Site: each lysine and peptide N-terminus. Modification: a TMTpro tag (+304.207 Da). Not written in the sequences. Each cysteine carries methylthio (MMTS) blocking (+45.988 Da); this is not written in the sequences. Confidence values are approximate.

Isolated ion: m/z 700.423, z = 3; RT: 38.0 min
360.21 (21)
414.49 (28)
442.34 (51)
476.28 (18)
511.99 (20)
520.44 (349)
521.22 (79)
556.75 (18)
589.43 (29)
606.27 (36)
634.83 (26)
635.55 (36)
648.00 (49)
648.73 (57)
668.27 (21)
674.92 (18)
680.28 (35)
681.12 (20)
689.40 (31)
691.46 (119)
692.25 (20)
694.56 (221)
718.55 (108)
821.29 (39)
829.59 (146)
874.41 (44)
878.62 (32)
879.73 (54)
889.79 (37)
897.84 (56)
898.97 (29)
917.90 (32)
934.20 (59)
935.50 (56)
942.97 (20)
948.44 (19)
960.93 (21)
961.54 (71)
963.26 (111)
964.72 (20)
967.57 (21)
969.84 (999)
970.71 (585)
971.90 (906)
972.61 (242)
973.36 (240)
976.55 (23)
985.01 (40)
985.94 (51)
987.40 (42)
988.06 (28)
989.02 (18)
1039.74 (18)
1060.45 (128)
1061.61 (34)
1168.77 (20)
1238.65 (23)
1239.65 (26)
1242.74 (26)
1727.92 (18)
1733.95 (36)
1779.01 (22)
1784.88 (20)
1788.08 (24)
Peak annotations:
y3 +KKR 1039.74
y3²⁺ 520.44
y6²⁺ +GGD 634.83
y7²⁺ +L 691.46
y9²⁺ +FE 829.59
b1 +H 442.34
b3 +FE 718.55
b7 1060.45
b9²⁺ +KK 963.26
precursor-H2O³⁺ 694.56
b7 13C 1061.61
Putative peptide: HFELGGDKKR (secure)
Mods: only the fixed ones
Share of listed intensity explained: 22%
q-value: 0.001
Residues whose order the peaks leave open: F2-E3, G5-D7

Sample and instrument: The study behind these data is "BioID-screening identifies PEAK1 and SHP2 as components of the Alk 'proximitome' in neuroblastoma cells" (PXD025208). Source organism: Homo sapiens. Experimental condition: strain: neuroblastoma cell line expressing inducible ALK-BirA*; material: cells; extract: streptavidin pull-down of biotinylated proteins. The digestion used trypsin. Acquisition: CID on Orbitrap Fusion Lumos. Fragment tolerance: 0.5 m/z.